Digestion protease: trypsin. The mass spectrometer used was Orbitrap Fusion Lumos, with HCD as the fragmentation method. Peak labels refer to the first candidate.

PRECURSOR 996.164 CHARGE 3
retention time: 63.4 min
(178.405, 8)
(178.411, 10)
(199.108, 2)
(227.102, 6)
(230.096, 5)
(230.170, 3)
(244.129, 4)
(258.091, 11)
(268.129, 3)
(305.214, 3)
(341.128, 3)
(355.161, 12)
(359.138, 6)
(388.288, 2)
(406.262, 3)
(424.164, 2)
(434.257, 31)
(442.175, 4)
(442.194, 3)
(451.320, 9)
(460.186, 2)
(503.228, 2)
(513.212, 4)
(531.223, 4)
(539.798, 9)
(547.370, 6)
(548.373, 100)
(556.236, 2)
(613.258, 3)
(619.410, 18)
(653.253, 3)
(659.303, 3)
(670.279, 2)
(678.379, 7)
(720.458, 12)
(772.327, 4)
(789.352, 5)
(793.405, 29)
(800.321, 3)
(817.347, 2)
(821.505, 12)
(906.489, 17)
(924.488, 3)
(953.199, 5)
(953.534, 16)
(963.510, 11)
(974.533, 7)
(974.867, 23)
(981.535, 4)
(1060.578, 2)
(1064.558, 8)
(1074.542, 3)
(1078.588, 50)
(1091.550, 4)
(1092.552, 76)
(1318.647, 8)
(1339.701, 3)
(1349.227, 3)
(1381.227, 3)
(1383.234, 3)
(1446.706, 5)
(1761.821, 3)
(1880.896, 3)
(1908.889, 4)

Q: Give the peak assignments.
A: y1 +K[TMTpro] = 451.320, y2 +P = 548.373, y3 +A = 619.410, y4 +T = 720.458, y5 +T = 821.505, y6 +C[Carbamidomethyl] = 981.535, y7 +P = 1078.588, y7^2 = 539.798, y10 +GGF = 1339.701, b1 +[TMTpro]-E = 434.257, b3 +PF = 678.379, b4 +D = 793.405, b5 +L = 906.489, b6 +G = 963.510, b7 +E = 1092.552, b9 +PE = 1318.647, b10 +Q = 1446.706, b14 = 1761.821, b15 +F = 1908.889, y7-H2O = 1060.578, b7-H2O = 1074.542, a1 = 406.262, a7 = 1064.558, a15 = 1880.896, int EP-CO = 199.108, int EP = 227.102, int PC[Carbamidomethyl]-CO = 230.096, int PC[Carbamidomethyl] = 258.091, int PC[Carbamidomethyl]T-H2O = 341.128, int PEQ = 355.161, int PC[Carbamidomethyl]T = 359.138, int PEQS = 442.194, int PC[Carbamidomethyl]TT = 460.186, int PC[Carbamidomethyl]TTA = 531.223, int PEQSN = 556.236, int PEQSNG = 613.258, int PFDLGE = 659.303, whole tag = 305.214

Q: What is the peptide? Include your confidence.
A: [TMTpro]-EPFDLGEPEQSNGGFPC[Carbamidomethyl]TTAPK[TMTpro] - firm

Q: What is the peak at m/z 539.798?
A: m/z 539.798 is assigned as y7^2, that is, the last 7 residues (PCTTAPK), charge 2+.

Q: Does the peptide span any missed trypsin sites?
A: It has none.